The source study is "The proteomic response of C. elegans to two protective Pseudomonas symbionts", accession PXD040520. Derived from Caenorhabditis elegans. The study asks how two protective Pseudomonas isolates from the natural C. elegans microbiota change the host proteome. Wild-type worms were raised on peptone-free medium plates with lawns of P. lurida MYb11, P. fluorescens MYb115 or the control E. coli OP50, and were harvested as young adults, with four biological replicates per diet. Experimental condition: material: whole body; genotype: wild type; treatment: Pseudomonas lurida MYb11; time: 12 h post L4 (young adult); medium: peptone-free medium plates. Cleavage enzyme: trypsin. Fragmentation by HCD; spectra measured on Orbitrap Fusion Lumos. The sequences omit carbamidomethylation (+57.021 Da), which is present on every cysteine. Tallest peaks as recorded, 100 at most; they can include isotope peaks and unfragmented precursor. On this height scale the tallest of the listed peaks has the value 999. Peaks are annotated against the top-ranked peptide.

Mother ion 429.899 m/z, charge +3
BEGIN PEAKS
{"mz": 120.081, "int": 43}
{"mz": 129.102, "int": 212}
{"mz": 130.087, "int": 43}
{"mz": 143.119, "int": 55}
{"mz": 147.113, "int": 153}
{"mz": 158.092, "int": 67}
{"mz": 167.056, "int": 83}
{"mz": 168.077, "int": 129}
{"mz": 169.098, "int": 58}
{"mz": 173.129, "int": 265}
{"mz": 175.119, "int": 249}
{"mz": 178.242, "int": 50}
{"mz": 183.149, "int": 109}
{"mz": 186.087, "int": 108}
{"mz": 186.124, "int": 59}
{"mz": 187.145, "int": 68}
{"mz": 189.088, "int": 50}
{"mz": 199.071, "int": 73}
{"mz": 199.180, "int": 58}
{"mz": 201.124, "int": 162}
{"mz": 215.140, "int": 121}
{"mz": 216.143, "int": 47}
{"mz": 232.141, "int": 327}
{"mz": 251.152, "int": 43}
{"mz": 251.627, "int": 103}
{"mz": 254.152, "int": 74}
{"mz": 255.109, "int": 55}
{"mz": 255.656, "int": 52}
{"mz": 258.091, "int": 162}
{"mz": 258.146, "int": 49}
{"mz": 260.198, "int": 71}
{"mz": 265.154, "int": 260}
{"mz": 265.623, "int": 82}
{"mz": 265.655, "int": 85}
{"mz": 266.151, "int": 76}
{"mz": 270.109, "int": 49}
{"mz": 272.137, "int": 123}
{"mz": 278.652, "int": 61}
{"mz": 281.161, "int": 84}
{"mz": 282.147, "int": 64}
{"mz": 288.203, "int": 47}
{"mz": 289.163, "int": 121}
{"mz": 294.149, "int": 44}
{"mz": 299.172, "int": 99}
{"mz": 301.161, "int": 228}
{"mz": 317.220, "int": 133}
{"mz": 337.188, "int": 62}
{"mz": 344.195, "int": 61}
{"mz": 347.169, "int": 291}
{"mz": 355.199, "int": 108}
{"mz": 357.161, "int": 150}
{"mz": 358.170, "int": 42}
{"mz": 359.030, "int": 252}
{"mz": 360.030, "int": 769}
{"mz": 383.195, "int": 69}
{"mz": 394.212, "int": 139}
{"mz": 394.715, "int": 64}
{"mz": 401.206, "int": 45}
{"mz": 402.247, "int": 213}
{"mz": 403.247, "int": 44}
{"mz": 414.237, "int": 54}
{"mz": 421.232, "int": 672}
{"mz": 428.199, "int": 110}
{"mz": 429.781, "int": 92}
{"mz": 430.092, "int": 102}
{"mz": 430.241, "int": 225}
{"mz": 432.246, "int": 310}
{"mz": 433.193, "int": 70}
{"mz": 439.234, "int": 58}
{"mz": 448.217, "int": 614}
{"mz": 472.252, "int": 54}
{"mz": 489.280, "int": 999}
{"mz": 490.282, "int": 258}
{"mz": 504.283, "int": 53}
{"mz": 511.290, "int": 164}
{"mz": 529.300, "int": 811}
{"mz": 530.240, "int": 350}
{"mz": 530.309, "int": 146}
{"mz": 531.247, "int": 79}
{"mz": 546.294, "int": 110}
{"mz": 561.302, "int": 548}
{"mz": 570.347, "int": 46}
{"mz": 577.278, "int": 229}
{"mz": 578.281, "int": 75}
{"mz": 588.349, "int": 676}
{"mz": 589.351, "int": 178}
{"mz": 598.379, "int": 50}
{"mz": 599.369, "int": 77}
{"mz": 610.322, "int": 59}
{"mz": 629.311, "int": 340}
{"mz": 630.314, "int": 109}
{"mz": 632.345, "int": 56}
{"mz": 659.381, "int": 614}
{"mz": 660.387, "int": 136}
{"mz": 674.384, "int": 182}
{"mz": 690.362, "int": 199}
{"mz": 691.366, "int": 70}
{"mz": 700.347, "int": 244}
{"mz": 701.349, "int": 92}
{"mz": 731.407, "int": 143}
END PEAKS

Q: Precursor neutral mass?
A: Evaluating 3 × (m/z − 1.00728) gives 1286.675 Da.

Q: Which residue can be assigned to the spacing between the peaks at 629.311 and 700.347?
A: That is a gap of 71.036, so it matches alanine (A) (residue mass 71.037).

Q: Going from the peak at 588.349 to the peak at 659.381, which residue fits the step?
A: Observed 71.032, residue mass 71.037, matched to alanine (A).

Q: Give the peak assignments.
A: y1 +R at 175.119 | y2 +N at 289.163 | y3 +L at 402.247 | y4 +S at 489.280 | y5 +V at 588.349 | y6 +A at 659.381 | b5 at 530.240 | b5++ at 265.623 | b6 +V at 629.311 | b7 +A at 700.347 | y1-NH3 at 158.092 | y2-NH3 at 272.137 | y4-NH3 at 472.252 | internal-AVS at 258.146 | internal-PCV at 357.161 | internal-VSLN at 414.237 | internal-PCVA at 428.199 | y3 iso1 at 403.247 | y4 iso1 at 490.282 | b5 iso1 at 531.247 | y5 iso1 at 589.351 | b6 iso1 at 630.314 | y6 iso1 at 660.387 | b7 iso1 at 701.349

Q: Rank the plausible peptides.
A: SGKPCVAVSLNR
Reliability: 99%

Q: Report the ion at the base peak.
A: The peak at m/z 489.280 is y4: the last 4 residues (SLNR), charge 1+.

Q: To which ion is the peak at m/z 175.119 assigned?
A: The annotation at m/z 175.119 is y1, which stands for the last residue (R), charge 1+.

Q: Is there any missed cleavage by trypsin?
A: The peptide contains none.